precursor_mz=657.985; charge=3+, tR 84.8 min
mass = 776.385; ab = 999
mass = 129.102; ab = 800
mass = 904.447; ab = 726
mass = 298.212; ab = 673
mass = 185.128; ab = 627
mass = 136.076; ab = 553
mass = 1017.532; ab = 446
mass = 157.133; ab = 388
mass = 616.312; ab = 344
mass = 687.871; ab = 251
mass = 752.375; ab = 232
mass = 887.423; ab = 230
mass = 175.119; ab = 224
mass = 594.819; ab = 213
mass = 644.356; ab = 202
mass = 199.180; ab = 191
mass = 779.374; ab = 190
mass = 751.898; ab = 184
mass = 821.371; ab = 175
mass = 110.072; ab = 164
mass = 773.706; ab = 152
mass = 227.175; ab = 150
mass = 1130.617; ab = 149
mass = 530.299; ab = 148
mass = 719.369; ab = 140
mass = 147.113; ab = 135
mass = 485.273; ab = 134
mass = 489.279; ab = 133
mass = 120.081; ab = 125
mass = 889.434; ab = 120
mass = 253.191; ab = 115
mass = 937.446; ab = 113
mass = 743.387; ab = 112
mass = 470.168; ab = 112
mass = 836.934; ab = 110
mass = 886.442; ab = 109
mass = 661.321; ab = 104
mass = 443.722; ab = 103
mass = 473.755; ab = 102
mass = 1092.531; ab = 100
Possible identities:
#1 KGADIMYTGTLD[Carbamidomethyl]C[Carbamidomethyl]WRK (prob. 0.35)
Precursor neutral mass: 1970.933 Da
Matched peaks: 129.102 y1-H2O; 136.076 imm Y; 616.312 b6; 779.374 b7; 821.371 y5; 147.113 y1; 485.273 b5; 120.081 b3-H2O^2; 937.446 b9; 1092.531 y8

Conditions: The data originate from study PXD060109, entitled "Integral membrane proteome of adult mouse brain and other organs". Source organism: Mus musculus. The digestion used trypsin.